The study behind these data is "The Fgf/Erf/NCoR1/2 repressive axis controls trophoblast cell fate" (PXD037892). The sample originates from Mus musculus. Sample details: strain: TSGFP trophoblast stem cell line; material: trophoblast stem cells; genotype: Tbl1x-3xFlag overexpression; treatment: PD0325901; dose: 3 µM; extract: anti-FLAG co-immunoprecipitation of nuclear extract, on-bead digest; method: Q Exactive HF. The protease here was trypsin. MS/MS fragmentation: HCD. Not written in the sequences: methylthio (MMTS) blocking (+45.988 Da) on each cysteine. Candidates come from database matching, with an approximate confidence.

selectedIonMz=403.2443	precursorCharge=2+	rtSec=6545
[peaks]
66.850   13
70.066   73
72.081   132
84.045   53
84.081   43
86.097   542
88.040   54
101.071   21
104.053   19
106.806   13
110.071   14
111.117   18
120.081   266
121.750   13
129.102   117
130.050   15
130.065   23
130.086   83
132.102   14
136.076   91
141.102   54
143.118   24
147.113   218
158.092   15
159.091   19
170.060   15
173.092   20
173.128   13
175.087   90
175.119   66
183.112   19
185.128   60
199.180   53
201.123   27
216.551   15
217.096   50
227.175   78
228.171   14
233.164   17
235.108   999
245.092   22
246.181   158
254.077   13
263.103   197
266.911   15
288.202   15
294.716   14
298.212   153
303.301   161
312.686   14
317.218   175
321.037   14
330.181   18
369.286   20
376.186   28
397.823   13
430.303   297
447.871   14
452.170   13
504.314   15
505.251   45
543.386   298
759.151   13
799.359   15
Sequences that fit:
- DFIIAVK (confidence 98%)
Chemical formula: C39H64N8O10 | Theoretical neutral mass: 804.4745 Da | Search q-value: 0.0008 | Observed mass: 804.474 Da | Residues the ladder does not order: D1-F2
Ion assignments: immonium V at 72.081 | immonium K-NH3 at 84.081 | immonium L/I at 86.097 | a1+ at 88.040 | immonium F at 120.081 | y1-H2O+ at 129.102 | y1-NH3+ at 130.086 | y1+ at 147.113 | internal-IA at 185.128 | internal-II-CO at 199.180 | internal-II at 227.175 | y2-H2O+ at 228.171 | a2+ at 235.108 | b2-H2O+ at 245.092 | y2+ at 246.181 | b2+ at 263.103 | internal-IIA at 298.212 | y3+ at 317.218 | b3+ at 376.186 | y4+ at 430.303 | y5+ at 543.386